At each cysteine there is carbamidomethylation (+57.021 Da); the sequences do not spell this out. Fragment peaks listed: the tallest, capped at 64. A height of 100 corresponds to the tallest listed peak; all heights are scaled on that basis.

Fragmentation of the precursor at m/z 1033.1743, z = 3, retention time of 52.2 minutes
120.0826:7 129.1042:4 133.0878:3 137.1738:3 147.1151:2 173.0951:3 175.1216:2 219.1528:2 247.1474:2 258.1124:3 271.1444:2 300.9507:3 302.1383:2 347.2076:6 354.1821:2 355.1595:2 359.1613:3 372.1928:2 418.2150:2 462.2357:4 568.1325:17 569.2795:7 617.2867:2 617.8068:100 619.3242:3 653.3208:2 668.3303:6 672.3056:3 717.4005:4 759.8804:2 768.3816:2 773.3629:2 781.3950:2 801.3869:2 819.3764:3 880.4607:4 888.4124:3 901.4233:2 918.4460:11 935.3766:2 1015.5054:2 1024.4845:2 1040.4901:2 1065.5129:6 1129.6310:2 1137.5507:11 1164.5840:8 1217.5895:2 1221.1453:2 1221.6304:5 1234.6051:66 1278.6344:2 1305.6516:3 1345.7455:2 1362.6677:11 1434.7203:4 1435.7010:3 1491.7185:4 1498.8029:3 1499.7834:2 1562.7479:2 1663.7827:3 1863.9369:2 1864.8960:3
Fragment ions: 175.1216: y1 +R, 347.2076: y3 +AT, 462.2357: y4 +D, 717.4005: y7 +VGV, 880.4607: y8 +Y, 1040.4901: y9 +C, 1137.5507: y10 +P, 569.2795: y10++, 1234.6051: y11 +P, 617.8068: y11++, 1305.6516: y12 +A, 653.3208: y12++, 1362.6677: y13 +G, 1491.7185: y14 +E, 1562.7479: y15 +A, 1663.7827: y16 +T, 372.1928: b3 +KNE, 672.3056: b6 +NGE, 819.3764: b7 +F, 918.4460: b8 +V, 1065.5129: b9 +F, 1164.5840: b10 +V, 1278.6344: b11 +N, 668.3303: b12++ +G, 1434.7203: b13 +V, 768.3816: b14++ +T, 1863.9369: b18, 1217.5895: y11-NH3, 773.3629: y15-NH3++, 354.1821: b3-H2O, 901.4233: b8-NH3, 759.8804: b14-NH3++, 173.0951: TA internal, 219.1528: FV-CO internal, 247.1474: FV internal, 258.1124: AEG internal, 271.1444: VNG internal, 302.1383: TAE internal, 359.1613: TAEG internal, 418.2150: FVNG internal, 617.2867: PPCYV internal, 120.0826: immonium F
Likeliest peptide: KNENGEFVFVNGVTAEGAPPCYVGVDATR
Est. probability: 99%
Calculated monoisotopic mass: 3096.4611 Da
Explained intensity: 82%
Protein: 6-phosphogluconolactonase (CKN69_05660, A0A7Z8G5H1)
Position in protein: 71-99
Organism: Carnobacterium divergens
Precursor neutral mass: 3096.501 Da
Residues whose order the peaks leave open: K1-E3, N4-E6, V23-V25, A27-T28

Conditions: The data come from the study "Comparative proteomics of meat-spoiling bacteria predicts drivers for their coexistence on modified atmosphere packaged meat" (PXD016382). Protein digestion was performed with trypsin. Instrument: Q Exactive HF-X, HCD.